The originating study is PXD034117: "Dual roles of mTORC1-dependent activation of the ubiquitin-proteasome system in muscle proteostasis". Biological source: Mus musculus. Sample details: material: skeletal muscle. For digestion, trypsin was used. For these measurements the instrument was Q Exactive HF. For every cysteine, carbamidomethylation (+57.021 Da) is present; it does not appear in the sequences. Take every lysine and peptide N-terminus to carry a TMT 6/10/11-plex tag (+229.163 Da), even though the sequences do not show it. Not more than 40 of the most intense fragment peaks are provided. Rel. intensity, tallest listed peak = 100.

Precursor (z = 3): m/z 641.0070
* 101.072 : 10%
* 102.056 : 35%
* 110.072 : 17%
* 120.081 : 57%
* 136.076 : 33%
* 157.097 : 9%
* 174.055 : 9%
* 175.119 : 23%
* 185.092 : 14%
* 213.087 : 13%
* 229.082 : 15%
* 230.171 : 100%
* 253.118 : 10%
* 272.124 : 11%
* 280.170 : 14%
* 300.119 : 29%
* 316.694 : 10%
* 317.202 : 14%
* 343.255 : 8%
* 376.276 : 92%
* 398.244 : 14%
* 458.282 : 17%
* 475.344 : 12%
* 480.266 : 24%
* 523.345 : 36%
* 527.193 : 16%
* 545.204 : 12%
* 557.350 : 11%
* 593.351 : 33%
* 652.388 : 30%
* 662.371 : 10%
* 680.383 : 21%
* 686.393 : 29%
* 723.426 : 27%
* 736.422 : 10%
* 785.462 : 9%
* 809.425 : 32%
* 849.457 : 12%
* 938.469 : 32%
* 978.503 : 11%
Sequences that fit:
#1 SYLSEEM(+15.99)IAEFK [99%]
Formula: C81[13C]8H139N15[15N]2O27S; Monoisotopic mass: 1919.9956 Da; Precursor error: +1.9 ppm; Matched intensity: 63%; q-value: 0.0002; Taxon: Mus musculus; Observed mass: 1919.999 Da
Fragment matches: 376.276 y1 | 523.345 y2 | 652.388 y3 | 723.426 y4 | 317.202 b1 | 480.266 b2 | 593.351 b3 | 680.383 b4 | 809.425 b5 | 938.469 b6 | 662.371 b4-H2O | 102.056 Imm-E | 120.081 Imm-F | 136.076 Imm-Y | 230.171 cleaved tag